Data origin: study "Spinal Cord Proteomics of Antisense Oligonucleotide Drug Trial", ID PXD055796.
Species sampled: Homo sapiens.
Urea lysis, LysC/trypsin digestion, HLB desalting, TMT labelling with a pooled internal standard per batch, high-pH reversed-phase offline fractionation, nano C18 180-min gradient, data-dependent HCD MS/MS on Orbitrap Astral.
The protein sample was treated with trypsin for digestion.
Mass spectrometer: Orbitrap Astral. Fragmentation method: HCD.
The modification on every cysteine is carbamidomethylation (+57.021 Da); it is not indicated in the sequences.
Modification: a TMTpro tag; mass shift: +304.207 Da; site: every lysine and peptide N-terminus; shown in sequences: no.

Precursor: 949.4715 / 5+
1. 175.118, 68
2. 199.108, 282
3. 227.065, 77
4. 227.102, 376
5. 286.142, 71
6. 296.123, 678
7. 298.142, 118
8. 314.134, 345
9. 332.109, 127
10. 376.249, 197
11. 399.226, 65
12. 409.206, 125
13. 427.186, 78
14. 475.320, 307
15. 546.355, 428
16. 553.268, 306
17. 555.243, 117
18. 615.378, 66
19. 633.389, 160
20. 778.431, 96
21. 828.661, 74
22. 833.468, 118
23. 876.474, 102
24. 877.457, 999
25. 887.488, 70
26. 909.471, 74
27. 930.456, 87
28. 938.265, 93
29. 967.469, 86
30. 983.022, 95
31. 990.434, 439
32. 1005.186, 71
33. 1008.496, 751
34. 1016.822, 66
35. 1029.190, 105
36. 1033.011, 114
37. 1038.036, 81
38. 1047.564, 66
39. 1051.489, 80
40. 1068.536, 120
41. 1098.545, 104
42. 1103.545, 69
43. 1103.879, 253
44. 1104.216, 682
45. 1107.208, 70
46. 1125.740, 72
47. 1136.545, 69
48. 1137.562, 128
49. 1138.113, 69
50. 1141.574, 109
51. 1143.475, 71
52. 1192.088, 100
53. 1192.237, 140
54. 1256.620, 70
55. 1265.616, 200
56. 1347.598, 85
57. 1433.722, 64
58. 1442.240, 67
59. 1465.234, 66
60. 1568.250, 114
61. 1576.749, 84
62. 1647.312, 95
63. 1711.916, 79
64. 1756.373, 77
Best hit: AVASEDMPESLPEAEQLLQQHAGIKDEIDGHQDSYQR 0.90
PTMs: only the fixed ones
Precursor error: -3.5 ppm
Backbone bonds with an ion: 15 of 36
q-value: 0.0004
Protein: Spectrin beta chain, erythrocytic (SPTB, P11277)
Location: 1083-1119
Taxon: Homo sapiens
Observed mass: 4742.321 Da
Matched peaks: y1+ (175.118), internal PE-CO (199.108), internal PE (227.102), internal PES-H2O (296.123), internal PES (314.134), internal SED (332.109), b1+ (376.249), b2+ (475.320), b3+ (546.355), y4+ (553.268), b4-H2O+ (615.378), b4+ (633.389), b6+ (877.457), y8+ (990.434), b7+ (1008.496), y15++ (1033.011), y16++ (1068.536), y26+++ (1103.879), y26+++ isotope (1104.216), y27+++ (1141.574), y18-H2O++ (1192.088), y19-NH3++ (1256.620), y11+ (1347.598), y22-NH3++ (1433.722), y22++ (1442.240)